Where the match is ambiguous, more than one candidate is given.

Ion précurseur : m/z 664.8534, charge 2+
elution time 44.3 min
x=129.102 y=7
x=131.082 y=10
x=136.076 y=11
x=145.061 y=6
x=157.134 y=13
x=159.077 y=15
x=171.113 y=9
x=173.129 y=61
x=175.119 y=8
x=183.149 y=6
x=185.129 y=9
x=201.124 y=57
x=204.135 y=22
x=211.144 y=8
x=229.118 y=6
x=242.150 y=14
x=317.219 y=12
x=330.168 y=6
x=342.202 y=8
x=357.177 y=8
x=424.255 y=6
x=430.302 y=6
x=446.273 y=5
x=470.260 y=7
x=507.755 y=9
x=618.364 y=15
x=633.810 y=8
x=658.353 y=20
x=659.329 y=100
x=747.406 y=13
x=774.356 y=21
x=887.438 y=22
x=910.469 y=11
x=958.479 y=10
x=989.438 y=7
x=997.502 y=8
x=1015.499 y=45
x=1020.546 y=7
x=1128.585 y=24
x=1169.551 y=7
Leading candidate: TVIGALDPC(cam)LNR, 0.99
PTMs: carbamidomethylation on C9
Theoretical neutral mass: 1327.6918 Da
Precursor error: +0.3 ppm
Protein match: Sll0148 protein (sll0148, P74453)
Protein positions: 494-505
Species: Synechocystis sp.
Observed mass: 1327.692 Da
Stretches of unproven order: T1-V2, P8-N11
Peak identities: y1 (175.119), y5 (659.329), y6 (774.356), y7 (887.438), y8 (958.479), y9 (1015.499), y10 (1128.585), b2 (201.124), b5-H2O (424.255), a2 (173.129), int(AL-CO) (157.134), int(IG) (171.113), int(AL) (185.129), int(LD) (229.118), int(IGA) (242.150), int(GALD) (357.177)

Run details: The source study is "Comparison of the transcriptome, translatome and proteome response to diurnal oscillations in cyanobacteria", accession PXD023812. The analysed material came from Synechocystis sp. PCC 6803 substr. GT-I. Sample details: strain: PCC 6803 substrain GT-I; material: cells; medium: BG-11; setting: turbidostat photobioreactor, artificial day-night light regime, 7% CO2. The digest was prepared with trypsin. The measurements used Q Exactive HF as the mass spectrometer and HCD for fragmentation.